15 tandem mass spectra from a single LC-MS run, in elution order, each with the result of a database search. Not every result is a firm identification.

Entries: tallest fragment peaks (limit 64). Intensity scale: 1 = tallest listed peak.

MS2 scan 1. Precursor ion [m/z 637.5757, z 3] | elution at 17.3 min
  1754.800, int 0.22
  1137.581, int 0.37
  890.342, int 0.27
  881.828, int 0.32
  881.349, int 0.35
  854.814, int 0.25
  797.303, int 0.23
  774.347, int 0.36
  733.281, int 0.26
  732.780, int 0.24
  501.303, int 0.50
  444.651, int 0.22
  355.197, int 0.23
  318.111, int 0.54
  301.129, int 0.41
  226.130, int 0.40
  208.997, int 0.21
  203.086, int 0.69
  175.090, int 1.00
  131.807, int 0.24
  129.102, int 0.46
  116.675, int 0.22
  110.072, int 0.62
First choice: MADEAGSEADHEGTHSTK with a calcium ion in place of two protons (+37.947 Da); the site is not settled
Assignment confidence: toss-up
Neutral mass: 1909.705 Da
Ion assignments: a2 = 175.090; b2 = 203.086; Imm-H = 110.072; b3 = 318.111; y1-H2O = 129.102; y17-H2O^2 = 881.349; y17-NH3^2 = 881.828; y17^2 = 890.342; y14^2 13C = 733.281; y16^2 = 854.814; y14^2 = 732.780; y7 = 797.303

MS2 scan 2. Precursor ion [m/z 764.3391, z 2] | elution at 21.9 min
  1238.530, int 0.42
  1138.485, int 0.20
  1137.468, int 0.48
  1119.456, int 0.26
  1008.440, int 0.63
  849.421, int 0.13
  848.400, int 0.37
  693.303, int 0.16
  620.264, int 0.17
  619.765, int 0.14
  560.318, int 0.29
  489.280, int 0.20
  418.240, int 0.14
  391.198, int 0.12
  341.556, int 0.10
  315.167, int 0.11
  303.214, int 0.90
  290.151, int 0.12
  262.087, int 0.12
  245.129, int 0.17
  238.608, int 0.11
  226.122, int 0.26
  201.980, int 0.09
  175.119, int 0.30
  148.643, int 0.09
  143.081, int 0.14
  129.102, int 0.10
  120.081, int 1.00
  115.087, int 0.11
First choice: unassigned
Neutral mass: 1526.664 Da

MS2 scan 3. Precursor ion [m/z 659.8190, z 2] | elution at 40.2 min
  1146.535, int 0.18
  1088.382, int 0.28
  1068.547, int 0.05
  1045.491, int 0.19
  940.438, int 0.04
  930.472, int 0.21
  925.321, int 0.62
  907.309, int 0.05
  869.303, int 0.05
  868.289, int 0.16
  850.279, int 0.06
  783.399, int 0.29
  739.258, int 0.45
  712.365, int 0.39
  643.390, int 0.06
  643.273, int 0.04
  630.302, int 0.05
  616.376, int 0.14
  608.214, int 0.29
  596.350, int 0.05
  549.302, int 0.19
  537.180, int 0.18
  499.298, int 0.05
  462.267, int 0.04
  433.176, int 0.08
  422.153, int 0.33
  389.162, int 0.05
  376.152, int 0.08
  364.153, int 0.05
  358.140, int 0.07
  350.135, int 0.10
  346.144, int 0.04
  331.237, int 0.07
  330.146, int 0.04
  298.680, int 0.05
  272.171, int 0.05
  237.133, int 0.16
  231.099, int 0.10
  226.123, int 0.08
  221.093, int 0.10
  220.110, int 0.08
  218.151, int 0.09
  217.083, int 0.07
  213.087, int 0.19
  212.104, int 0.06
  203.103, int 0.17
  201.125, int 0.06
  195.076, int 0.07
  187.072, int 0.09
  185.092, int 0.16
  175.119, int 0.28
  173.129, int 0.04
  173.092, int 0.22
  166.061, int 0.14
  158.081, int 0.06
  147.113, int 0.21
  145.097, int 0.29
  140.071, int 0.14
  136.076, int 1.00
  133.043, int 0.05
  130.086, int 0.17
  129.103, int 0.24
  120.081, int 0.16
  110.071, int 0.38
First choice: TATDFAYSSTVR
Assignment confidence: near certain
Elemental formula: C57H87N15O21
Monoisotopic mass: 1317.6201 Da
Error: +2.5 ppm
Intensity explained: 35%
From protein: Complement component C8 beta chain (C8B, P07358)
Neutral mass: 1317.623 Da
Ion assignments: Imm-Y = 136.076; y6 = 712.365; a2 = 145.097; y7 = 783.399; y1 = 175.119; b2 = 173.092; y8 = 930.472; y9 = 1045.491; y5 = 549.302; y10 = 1146.535; Imm-F = 120.081; b4 = 389.162; y4 = 462.267

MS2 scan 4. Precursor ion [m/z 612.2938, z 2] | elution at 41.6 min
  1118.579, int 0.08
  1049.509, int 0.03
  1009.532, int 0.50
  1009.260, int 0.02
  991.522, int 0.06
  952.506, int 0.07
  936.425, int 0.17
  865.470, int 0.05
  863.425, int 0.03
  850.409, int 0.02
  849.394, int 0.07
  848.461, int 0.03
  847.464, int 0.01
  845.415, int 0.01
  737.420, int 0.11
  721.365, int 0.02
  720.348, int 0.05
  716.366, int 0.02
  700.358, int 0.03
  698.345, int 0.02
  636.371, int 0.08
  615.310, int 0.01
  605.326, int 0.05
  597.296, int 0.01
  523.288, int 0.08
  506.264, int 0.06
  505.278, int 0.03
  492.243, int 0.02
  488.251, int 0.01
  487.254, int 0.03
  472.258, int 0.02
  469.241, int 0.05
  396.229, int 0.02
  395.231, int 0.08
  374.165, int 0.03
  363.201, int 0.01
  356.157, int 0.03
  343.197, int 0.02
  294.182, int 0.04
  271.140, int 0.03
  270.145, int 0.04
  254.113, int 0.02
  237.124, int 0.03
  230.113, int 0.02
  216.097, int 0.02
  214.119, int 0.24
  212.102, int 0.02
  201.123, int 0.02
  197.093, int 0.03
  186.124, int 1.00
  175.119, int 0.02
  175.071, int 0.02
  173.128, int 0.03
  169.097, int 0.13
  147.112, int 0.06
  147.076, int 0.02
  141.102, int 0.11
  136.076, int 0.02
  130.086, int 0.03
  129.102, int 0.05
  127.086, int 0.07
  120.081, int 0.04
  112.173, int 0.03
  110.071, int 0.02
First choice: SSLSEDLESTR
Assignment confidence: very likely
Elemental formula: C48H82N14O23
Monoisotopic mass: 1222.5677 Da
Error: +4.3 ppm
Intensity explained: 12%
From protein: Multimerin-1 (MMRN1, Q13201)
Neutral mass: 1222.573 Da
Ion assignments: y8 = 936.425; y7 = 849.394; y6 = 720.348; y5 = 605.326; b3-H2O = 270.145; y9 = 1049.509; y4 = 492.243; b2 = 175.071; a2 = 147.076; y1 = 175.119; y3 = 363.201

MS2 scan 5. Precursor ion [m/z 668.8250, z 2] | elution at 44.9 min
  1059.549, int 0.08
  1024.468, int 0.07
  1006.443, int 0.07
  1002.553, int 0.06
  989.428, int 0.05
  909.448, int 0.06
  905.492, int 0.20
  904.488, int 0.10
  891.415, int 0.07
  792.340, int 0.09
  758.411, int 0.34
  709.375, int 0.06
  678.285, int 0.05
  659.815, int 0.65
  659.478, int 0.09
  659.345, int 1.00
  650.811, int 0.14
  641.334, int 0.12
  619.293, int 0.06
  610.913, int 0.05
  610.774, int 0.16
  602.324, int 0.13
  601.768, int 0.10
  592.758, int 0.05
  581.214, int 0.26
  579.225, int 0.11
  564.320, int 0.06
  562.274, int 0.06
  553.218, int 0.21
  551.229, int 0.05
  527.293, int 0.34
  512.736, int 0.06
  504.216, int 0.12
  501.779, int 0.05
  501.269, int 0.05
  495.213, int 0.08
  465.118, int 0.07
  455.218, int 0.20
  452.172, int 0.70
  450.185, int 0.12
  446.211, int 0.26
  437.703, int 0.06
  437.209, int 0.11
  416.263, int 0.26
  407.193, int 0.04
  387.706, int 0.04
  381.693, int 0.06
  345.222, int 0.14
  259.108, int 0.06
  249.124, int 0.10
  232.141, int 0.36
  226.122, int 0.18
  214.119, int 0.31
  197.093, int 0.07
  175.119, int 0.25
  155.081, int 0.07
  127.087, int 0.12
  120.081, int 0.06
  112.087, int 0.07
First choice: VNVDEVGGEALGR plus a sodium ion in place of a proton (+21.982 Da), site not determined
Assignment confidence: very likely
From protein: Hemoglobin subunit beta (HBB, P68871)
Neutral mass: 1335.635 Da
Ion assignments: y7 = 659.345; p-H2O^2 = 659.815; y2 = 232.141; y8 = 758.411; y5-H2O = 527.293; b2 = 214.119; y9-H2O^2 = 446.211; y4 = 416.263; y1 = 175.119; y9^2 = 455.218; y12-NH3^2 = 610.774; y3 = 345.222; y6 = 602.324; y10-NH3^2 = 504.216; y7-H2O = 641.334; b8 = 792.340; b2-NH3 = 197.093; Imm-R-NH3 = 112.087; y10-H2O = 1006.443; y10 = 1024.468; y9-H2O = 891.415; y11^2 = 562.274; y12^2 = 619.293; y9 = 909.448; y10^2 = 512.736

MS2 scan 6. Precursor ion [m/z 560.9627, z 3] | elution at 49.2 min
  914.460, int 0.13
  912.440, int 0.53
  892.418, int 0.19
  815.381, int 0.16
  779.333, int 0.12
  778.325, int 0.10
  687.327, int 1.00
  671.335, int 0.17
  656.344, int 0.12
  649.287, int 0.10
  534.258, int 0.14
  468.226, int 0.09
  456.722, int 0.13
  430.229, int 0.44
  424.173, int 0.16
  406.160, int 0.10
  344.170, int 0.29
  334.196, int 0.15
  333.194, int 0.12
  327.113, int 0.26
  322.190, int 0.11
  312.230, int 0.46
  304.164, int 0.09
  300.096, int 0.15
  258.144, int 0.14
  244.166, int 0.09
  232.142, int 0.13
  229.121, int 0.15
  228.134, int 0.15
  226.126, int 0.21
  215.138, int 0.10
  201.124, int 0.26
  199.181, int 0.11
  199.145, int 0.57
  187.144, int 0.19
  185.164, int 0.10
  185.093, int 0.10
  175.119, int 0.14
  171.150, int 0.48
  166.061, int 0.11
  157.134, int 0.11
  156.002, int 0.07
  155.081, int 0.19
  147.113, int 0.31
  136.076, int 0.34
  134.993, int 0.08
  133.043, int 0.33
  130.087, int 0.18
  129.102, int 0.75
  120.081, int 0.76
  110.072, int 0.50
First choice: VVLLPSC[Carbamidomethyl]PGAP[Oxidation]GSPGEK
Assignment confidence: toss-up
Neutral mass: 1679.866 Da
Ion assignments: y7 = 687.327; y1-H2O = 129.102; b2 = 199.145; y10 = 912.440; a2 = 171.150; b3 = 312.230; y4 = 430.229; Imm-C(cam) = 133.043; y1 = 147.113; y7^2 = 344.170; y1-NH3 = 130.087; y9 = 815.381; y2-H2O = 258.144; y10^2 = 456.722

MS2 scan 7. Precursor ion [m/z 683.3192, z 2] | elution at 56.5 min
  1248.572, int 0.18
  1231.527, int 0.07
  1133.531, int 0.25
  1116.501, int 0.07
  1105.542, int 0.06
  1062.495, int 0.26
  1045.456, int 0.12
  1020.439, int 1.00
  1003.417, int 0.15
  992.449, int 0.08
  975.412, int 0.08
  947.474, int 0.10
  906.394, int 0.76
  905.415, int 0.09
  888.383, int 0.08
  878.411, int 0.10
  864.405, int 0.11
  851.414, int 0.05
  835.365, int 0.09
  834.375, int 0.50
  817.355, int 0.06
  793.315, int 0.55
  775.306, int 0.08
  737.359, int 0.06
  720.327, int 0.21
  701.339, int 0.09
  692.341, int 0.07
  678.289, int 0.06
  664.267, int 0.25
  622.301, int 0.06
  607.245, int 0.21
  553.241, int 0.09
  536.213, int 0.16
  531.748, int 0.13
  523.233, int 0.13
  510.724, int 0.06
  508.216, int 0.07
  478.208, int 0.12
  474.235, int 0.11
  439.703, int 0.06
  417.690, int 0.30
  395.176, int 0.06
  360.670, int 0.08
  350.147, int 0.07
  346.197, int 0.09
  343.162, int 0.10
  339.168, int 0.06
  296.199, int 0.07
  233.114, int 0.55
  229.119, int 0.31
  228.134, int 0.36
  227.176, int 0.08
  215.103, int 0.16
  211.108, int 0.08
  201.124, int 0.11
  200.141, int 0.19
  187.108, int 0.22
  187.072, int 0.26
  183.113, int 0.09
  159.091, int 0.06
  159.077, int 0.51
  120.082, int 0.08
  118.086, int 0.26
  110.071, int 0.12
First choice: DAPDHQELNLDV
Assignment confidence: near certain
Elemental formula: C57H88N16O23
Monoisotopic mass: 1364.6208 Da
Error: +2.2 ppm
Intensity explained: 65%
From protein: Complement C3 (C3, P01024)
Neutral mass: 1364.624 Da
Ion assignments: b9 = 1020.439; b8 = 906.394; y2 = 233.114; b7 = 793.315; a2 = 159.077; internal-LN = 228.134; internal-LD = 229.119; b2 = 187.072; y1 = 118.086; b6 = 664.267; b10 = 1133.531; internal-PDHQE = 607.245; internal-LN-CO = 200.141; b11 = 1248.572; b5 = 536.213; y2-H2O = 215.103; b9-NH3 = 1003.417; internal-PDHQ = 478.208; Imm-H = 110.071; internal-LD-CO = 201.124; internal-NLD = 343.162; y3 = 346.197; b7-H2O = 775.306; b8-H2O = 888.383; a9 = 992.449; internal-PDH = 350.147; b11-NH3 = 1231.527; b10-NH3 = 1116.501; a5 = 508.216; b9^2 = 510.724

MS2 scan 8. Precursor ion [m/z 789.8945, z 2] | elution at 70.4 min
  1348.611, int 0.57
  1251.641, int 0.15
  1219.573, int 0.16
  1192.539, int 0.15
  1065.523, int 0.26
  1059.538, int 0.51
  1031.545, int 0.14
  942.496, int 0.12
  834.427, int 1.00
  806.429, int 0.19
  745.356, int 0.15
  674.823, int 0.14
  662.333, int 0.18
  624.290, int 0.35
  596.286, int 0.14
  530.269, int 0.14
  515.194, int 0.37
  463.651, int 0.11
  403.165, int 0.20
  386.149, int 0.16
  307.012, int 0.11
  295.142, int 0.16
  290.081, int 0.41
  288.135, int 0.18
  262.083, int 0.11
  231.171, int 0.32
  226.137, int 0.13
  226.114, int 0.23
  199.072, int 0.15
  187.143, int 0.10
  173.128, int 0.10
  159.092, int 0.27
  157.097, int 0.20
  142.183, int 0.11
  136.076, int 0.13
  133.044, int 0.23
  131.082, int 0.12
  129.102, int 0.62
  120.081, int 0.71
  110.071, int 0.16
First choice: GVGWSHPLPQC[Carbamidomethyl]EIV
Assignment confidence: very likely
Elemental formula: C71H107N19O20S
Monoisotopic mass: 1577.7660 Da
Error: +5.3 ppm
Intensity explained: 66%
From protein: C4b-binding protein alpha chain (C4BPA, P04003)
Neutral mass: 1577.774 Da
Ion assignments: b8 = 834.427; a2 = 129.102; b12 = 1348.611; b10 = 1059.538; internal-C[Carbamidomethyl]E = 290.081; internal-PQC[Carbamidomethyl]E = 515.194; b6 = 624.290; y2 = 231.171; Imm-W = 159.092; Imm-C(cam) = 133.044; b2 = 157.097; internal-C[Carbamidomethyl]EI = 403.165; a8 = 806.429; Imm-H = 110.071; b11 = 1219.573; internal-PQC[Carbamidomethyl] = 386.149; y6 = 745.356; a10 = 1031.545; internal-PLPQC[Carbamidomethyl] = 596.286; b10^2 = 530.269; y11-NH3^2 = 674.823

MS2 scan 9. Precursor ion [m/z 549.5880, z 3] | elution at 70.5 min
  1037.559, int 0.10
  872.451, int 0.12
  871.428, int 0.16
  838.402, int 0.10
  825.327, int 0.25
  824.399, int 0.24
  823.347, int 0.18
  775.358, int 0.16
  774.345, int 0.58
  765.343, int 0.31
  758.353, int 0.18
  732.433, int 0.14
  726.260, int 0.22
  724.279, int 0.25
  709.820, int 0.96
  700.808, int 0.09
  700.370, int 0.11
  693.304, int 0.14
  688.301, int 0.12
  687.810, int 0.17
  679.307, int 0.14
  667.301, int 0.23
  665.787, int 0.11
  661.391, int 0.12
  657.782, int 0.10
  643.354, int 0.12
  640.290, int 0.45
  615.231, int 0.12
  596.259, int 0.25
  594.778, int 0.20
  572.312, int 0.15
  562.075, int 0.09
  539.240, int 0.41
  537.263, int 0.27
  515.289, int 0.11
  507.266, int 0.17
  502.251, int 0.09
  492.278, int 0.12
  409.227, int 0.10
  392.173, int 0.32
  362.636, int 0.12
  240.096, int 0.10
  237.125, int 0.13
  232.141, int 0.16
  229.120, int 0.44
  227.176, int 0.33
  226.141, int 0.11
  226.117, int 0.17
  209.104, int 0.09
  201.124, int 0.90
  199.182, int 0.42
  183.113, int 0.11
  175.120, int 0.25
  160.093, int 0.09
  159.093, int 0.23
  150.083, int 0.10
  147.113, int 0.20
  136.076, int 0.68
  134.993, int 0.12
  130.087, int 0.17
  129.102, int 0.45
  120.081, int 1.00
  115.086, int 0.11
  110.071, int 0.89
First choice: VETEDQVLATFC[Carbamidomethyl]GR, carrying a sodium ion in place of a proton (+21.982 Da) at an undetermined site
Assignment confidence: very likely
From protein: Mannan-binding lectin serine protease 1 (MASP1, P48740)
Neutral mass: 1645.742 Da
Ion assignments: Imm-F = 120.081; y12^2 = 709.820; a2 = 201.124; y13^2 = 774.345; y5 = 640.290; b2 = 229.120; y4 = 539.240; y3 = 392.173; y13-H2O^2 = 765.343; y1 = 175.120; b6 = 724.279; y10^2 = 594.778; b7 = 823.347; y2 = 232.141

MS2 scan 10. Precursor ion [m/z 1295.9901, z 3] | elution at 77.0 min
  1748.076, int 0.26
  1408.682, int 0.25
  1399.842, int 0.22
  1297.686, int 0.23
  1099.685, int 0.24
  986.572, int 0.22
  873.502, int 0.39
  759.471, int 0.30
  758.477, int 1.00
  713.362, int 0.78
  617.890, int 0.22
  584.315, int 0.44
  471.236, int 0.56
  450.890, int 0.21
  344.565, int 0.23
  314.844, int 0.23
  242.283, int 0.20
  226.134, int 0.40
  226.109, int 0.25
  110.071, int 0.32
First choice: SFVHLEPMSHELPC[Carbamidomethyl]GHTQTVQAHYILN[Deamidated]GGTLLGLK
Assignment confidence: toss-up
Neutral mass: 3884.948 Da
Ion assignments: y8 = 758.477; b6 = 713.362; b4 = 471.236; b5 = 584.315; y9 = 873.502; Imm-H = 110.071; y11 = 1099.685; y10 = 986.572

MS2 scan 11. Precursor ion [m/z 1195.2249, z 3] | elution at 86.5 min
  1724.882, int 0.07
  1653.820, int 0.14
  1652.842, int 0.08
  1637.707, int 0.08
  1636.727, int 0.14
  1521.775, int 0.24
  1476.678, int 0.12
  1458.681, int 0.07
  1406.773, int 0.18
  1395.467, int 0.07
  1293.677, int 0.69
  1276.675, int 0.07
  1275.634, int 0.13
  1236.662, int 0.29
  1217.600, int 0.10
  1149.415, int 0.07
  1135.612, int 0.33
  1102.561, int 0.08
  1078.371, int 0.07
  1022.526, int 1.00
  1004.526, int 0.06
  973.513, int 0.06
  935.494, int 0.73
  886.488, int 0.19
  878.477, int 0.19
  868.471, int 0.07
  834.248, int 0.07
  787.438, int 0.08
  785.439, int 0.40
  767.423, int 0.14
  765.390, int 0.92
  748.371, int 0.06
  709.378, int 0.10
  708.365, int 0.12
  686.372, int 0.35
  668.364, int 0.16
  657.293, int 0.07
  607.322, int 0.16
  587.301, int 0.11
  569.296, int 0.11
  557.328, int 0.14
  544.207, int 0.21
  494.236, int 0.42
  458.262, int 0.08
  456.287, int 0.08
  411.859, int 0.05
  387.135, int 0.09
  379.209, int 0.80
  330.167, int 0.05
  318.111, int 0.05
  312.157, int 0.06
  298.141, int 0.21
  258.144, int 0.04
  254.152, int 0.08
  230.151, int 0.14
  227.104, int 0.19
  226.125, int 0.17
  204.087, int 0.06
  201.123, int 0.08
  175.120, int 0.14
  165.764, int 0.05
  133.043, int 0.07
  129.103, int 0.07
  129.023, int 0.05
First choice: not identified
Neutral mass: 3582.653 Da

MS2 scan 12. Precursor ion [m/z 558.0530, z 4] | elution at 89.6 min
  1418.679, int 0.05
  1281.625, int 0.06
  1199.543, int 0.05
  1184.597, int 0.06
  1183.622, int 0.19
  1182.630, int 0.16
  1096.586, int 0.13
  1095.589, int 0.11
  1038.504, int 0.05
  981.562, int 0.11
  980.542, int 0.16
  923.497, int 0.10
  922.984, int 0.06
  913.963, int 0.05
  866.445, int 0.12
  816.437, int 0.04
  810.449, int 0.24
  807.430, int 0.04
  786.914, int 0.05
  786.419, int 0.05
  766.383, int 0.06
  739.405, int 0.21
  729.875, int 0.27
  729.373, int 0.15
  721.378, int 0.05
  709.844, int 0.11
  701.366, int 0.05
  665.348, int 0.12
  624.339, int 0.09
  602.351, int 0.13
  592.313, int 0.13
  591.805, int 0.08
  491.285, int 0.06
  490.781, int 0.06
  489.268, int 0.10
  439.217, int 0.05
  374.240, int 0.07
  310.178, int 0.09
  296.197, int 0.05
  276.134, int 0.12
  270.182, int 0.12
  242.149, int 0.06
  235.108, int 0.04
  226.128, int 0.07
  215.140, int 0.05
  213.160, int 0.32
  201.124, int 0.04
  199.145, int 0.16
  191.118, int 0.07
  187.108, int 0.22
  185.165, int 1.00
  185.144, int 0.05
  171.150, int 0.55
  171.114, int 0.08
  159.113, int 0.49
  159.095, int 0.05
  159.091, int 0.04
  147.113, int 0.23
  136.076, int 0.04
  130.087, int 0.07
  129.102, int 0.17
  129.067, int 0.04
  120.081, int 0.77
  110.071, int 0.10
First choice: VVSVLTVLHQDWLN[Deamidated]GKEYK
Assignment confidence: very likely
Alternatives: VVSVLTVLHQ[Deamidated]DWLNGKEYK (long shot)
The site of the modification is ambiguous.
Elemental formula: C103H161N25O30
Monoisotopic mass: 2228.1841 Da
Error: -0.5 ppm
Intensity explained: 23%
Neutral mass: 2228.183 Da
Ion assignments (top candidate): a2 = 171.150; y1 = 147.113; y1-H2O = 129.102; b2 = 199.145; y14^2 = 866.445; y11^2 = 709.844; Imm-H = 110.071; y2 = 310.178; y5 = 624.339; y1-NH3 = 130.087; y12^2 = 766.383; y15^2 = 922.984; y10 = 1281.625; y11 = 1418.679; y3 = 439.217; Imm-Y = 136.076; Imm-W = 159.091

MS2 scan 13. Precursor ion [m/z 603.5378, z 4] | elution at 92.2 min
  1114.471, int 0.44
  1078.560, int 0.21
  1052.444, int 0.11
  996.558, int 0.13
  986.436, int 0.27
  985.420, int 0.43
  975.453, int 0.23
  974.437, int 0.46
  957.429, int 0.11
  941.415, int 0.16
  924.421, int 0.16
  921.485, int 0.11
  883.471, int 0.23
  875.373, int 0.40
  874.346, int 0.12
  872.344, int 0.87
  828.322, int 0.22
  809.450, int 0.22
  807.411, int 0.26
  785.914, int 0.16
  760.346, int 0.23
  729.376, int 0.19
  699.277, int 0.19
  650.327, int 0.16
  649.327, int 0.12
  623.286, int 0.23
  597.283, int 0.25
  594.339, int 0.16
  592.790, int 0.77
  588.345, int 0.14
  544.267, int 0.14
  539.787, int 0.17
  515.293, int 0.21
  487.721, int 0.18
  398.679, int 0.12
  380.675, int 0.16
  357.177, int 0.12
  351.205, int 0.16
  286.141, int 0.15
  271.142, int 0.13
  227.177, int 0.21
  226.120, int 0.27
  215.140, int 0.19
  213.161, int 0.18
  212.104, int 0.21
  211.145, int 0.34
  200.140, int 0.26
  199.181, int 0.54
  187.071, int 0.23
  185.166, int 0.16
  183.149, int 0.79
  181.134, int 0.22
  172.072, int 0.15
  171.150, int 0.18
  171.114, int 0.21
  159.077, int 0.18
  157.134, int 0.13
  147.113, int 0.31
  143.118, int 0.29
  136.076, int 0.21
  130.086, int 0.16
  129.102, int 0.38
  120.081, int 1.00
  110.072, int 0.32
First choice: FPETLMEIEIPIVDHSTC[Carbamidomethyl]QK and an aluminium ion in place of three protons (+23.958 Da), position not fixed by the fragments
Assignment confidence: very likely
From protein: Mannan-binding lectin serine protease 1 (MASP1, P48740)
Neutral mass: 2410.122 Da
Ion assignments: Imm-F = 120.081; b7 = 872.344; y10^2 = 592.790; y8 = 974.437; b9 = 1114.471; b8 = 985.420; y7 = 875.373; y1-H2O = 129.102; Imm-H = 110.072; y1 = 147.113; y5 = 623.286; y6 = 760.346; y8^2 = 487.721; y1-NH3 = 130.086; y6^2 = 380.675; y9^2 = 544.267; y11^2 = 649.327; a8 = 957.429

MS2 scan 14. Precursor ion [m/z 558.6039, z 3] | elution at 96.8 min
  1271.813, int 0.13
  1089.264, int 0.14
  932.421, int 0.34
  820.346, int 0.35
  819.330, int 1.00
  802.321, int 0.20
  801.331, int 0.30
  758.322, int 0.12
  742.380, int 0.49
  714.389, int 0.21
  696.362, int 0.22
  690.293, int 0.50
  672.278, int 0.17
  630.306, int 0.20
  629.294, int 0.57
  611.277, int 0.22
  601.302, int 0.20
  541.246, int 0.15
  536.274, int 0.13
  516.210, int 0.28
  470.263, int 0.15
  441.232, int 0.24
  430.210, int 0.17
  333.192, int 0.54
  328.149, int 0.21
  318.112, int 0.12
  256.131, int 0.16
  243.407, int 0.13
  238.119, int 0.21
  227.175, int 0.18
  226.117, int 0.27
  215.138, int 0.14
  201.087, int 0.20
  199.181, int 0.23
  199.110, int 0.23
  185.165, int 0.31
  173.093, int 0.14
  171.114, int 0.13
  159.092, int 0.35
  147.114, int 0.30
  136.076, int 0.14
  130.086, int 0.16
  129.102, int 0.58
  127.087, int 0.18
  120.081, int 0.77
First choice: MGPTELLIEMED[Dehydrated]WK
Assignment confidence: very likely
Alternatives: MGPTELLIEME[Dehydrated]DWK (long shot)
The site of the modification is ambiguous.
Elemental formula: C75H116N16O23S2
Monoisotopic mass: 1672.7841 Da
Error: +3.5 ppm
Intensity explained: 68%
From protein: Fibrinogen beta chain (FGB, P02675)
Neutral mass: 1672.790 Da
Ion assignments (top candidate): y6 = 819.330; y1-H2O = 129.102; b6 = 629.294; y2 = 333.192; y5 = 690.293; b7 = 742.380; Imm-W = 159.092; y7 = 932.421; y1 = 147.114; y6-H2O = 801.331; b5 = 516.210; internal-PTEL = 441.232; internal-LL-CO = 199.181; internal-PT = 199.110; b6-H2O = 611.277; a7 = 714.389; internal-GPT-H2O = 238.119; internal-PTE = 328.149; a6 = 601.302; y6-NH3 = 802.321; internal-LL = 227.175; y5-H2O = 672.278; y3 = 430.210; internal-GPT = 256.131; y1-NH3 = 130.086; y4-H2O = 541.246; internal-PT-CO = 171.114

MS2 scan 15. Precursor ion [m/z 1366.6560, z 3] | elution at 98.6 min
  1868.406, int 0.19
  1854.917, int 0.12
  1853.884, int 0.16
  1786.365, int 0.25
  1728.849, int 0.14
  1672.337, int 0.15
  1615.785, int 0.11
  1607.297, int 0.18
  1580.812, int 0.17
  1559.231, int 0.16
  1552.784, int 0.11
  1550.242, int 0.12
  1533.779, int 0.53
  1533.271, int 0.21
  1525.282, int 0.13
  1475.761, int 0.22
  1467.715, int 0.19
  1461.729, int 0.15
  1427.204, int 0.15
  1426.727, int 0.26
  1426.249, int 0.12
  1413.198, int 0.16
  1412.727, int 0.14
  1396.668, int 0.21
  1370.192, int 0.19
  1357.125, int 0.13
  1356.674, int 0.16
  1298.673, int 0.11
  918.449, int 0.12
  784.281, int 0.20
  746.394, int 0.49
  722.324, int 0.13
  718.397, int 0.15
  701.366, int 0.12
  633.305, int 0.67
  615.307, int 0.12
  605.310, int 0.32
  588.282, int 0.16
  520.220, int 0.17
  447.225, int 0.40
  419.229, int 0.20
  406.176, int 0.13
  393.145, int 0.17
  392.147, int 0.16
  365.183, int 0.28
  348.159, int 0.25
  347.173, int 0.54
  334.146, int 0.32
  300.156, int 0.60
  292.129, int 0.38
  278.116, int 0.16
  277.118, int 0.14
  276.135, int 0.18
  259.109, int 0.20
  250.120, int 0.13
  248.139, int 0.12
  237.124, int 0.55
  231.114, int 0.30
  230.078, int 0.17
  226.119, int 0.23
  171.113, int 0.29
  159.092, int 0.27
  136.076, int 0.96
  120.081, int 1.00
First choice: LGEFWLGNDNIHALTAQGTSELRVDLVDFEDNYQFA
Assignment confidence: very likely
Elemental formula: C184H269N47O60
Monoisotopic mass: 4096.9443 Da
Error: +0.5 ppm
Intensity explained: 69%
From protein: Ficolin-2 (FCN2, Q15485)
Neutral mass: 4096.946 Da
Ion assignments: Imm-F = 120.081; Imm-Y = 136.076; b5 = 633.305; b3 = 300.156; y2 = 237.124; y3-H2O = 347.173; b28^2 13C = 1533.779; b6 = 746.394; b4 = 447.225; internal-YQ = 292.129; a5 = 605.310; b2 = 171.113; y3 = 365.183; Imm-W = 159.092; y3-NH3 = 348.159; b27^2 = 1475.761; b28^2 = 1533.271; b12 = 1396.668; a4 = 419.229; internal-EF-H2O = 259.109; b13 = 1467.715; internal-QF = 276.135; internal-GEFW = 520.220; internal-DNY = 393.145; internal-ND = 230.078; b14 = 1580.812; internal-DFE = 392.147; internal-NY = 278.116; a6 = 718.397; b31^2 = 1728.849; internal-EF = 277.118; internal-NYQ = 406.176; internal-NY-CO = 250.120; internal-QF-CO = 248.139

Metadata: Sample species: Homo sapiens. Sample conditions: material: hemodialysis membrane eluate; clinical group: end stage renal disease; treatment: hemodialysis; extract: chaotropic buffer elution; time: day 5; method: Orbitrap Exploris 480 with FAIMS. Digestion was done with trypsin. Ions fragmented via HCD.